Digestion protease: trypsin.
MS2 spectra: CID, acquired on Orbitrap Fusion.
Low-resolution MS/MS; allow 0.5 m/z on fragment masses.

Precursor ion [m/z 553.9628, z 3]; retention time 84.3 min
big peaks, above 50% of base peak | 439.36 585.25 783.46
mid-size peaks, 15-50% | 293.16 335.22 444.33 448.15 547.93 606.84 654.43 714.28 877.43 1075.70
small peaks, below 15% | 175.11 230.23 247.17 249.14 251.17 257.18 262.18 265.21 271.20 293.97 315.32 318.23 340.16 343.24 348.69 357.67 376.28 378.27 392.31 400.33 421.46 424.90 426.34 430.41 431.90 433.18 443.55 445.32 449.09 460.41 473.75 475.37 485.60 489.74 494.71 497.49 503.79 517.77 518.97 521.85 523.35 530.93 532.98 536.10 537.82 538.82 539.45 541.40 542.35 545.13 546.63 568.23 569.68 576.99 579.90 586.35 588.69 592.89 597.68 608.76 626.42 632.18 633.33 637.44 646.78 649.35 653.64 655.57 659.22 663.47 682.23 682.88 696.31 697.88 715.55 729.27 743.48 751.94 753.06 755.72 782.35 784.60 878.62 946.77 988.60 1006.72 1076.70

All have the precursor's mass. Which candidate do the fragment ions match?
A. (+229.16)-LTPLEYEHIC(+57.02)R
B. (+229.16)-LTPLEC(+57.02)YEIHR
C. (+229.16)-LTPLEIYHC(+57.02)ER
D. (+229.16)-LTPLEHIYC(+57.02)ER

A

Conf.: firm, 99%
What each peak is: 175.11: y1 +R, 335.22: y2 +C(+57.02), 448.15: y3 +I, 585.25: y4 +H, 714.28: y5 +E, 877.43: y6 +Y, 439.36: y6^2, 1006.72: y7 +E, 503.79: y7^2, 343.24: b1 +(+229.16)-L, 444.33: b2 +T, 541.40: b3 +P, 654.43: b4 +L, 783.46: b5 +E, 946.77: b6 +Y, 1075.70: b7 +E, 606.84: b8^2 +H, 663.47: b9^2 +I, 743.48: b10^2 +C(+57.02), 348.69: y5-H2O^2, 494.71: y7-H2O^2, 426.34: b2-H2O, 315.32: a1, 293.16: y4^2 or y6^3, 430.41: y6-H2O^2 or y3-H2O, 547.93: prec-H2O^3, 445.32: b2 13C, 449.09: y3 13C, 542.35: b3 13C, 586.35: y4 13C, 655.57: b4 13C, 784.60: b5 13C, 878.62: y6 13C, 1076.70: b7 13C